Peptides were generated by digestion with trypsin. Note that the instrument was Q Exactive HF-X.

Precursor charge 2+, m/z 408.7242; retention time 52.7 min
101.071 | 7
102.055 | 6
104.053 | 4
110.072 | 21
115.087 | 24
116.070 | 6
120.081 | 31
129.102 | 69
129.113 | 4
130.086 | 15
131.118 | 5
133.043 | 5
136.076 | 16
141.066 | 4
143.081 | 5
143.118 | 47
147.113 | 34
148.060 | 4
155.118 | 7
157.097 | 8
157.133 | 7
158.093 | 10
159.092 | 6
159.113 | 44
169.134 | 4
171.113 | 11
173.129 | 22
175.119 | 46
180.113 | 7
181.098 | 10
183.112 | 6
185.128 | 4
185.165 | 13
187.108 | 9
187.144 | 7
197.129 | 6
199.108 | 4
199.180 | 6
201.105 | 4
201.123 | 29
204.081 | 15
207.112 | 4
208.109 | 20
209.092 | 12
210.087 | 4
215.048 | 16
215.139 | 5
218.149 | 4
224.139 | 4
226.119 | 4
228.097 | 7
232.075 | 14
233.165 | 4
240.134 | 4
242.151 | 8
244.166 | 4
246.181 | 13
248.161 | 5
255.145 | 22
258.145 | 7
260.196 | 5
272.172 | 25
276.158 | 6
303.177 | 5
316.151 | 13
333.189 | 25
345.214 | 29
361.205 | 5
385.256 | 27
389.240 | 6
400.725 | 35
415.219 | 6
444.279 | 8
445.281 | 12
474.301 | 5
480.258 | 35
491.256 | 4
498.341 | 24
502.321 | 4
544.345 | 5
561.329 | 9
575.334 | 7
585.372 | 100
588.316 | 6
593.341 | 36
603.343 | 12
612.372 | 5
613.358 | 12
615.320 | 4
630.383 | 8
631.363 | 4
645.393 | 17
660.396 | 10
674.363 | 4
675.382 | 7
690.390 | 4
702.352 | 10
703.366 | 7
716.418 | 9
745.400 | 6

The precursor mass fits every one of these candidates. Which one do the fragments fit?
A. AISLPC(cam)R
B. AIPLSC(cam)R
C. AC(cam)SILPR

Best fit: C
Per candidate, the matched b and y ions number 3 for A, 3 for B and 7 for C.

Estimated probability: 99%
Labelled peaks: 175.12 (y1+ +R); 272.17 (y2+ +P); 385.26 (y3+ +L); 498.34 (y4+ +I); 585.37 (y5+ +S); 745.40 (y6+ +C(cam)); 232.08 (b2+ +AC(cam)); 158.09 (y1-NH3+); 255.15 (y2-NH3+); 204.08 (a2+); 129.11 (immonium R); 133.04 (immonium C(cam))